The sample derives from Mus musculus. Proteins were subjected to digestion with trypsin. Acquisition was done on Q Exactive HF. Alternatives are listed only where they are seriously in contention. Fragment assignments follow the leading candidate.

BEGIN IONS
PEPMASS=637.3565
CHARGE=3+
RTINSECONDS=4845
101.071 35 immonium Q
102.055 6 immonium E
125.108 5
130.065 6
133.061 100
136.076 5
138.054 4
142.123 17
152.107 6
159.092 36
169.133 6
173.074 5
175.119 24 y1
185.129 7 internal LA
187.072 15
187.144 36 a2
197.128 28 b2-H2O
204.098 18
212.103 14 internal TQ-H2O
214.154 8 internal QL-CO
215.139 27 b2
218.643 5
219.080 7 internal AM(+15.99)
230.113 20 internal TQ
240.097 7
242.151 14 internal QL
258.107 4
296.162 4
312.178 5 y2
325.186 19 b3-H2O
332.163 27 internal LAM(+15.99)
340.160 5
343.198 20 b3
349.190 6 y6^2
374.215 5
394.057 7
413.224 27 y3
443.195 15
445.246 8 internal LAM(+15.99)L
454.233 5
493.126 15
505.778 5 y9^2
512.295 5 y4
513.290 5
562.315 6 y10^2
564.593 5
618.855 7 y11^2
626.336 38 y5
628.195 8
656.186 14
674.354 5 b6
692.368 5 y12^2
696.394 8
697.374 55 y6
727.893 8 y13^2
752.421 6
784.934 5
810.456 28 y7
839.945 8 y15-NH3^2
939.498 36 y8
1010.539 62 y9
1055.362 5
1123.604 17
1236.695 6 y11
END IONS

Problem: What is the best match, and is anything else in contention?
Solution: LTQLAM(+15.99)LLAEIANVTHR
Est. probability: 0.99

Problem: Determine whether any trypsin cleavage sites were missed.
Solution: No missed cleavages.

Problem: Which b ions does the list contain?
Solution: b2, b3 and b6.